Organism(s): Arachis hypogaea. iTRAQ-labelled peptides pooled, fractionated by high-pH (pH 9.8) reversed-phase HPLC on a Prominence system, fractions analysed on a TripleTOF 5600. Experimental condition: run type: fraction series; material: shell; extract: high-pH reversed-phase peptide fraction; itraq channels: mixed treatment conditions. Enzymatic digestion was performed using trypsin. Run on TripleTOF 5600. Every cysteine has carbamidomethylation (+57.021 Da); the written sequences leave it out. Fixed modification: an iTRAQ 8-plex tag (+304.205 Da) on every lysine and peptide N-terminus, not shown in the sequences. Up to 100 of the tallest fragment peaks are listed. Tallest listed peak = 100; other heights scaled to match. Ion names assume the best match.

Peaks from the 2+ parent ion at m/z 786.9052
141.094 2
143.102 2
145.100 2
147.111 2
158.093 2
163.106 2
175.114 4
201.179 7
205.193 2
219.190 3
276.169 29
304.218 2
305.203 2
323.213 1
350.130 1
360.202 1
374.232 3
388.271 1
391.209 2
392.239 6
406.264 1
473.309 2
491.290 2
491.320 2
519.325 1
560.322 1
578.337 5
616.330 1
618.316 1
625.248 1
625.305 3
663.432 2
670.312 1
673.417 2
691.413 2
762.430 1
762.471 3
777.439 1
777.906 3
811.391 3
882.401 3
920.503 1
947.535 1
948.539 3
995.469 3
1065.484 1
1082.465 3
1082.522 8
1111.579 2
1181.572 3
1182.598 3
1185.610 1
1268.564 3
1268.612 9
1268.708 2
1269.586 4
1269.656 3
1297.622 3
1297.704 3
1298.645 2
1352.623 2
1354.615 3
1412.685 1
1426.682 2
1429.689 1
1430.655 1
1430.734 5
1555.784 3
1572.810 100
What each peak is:
158.093 → y1-NH3
276.169 → y2
392.239 → b1
473.309 → b2-H2O
491.320 → b2
578.337 → b3
625.305 → y5
673.417 → b4-H2O
762.471 → b5
777.906 → p-H2O++
882.401 → y8
948.539 → b7
995.469 → y9
1065.484 → y10-NH3
1082.522 → y10
1111.579 → b8
1181.572 → y11
Proposed peptides:
#1 SVSIAGEYADTR | near certain
Modifications: only the fixed ones | Formula: C60[13C]7H109N18[15N]O24 | Precursor mass error: -8.9 ppm | Intensity explained: 27% | Neutral mass: 1571.796 Da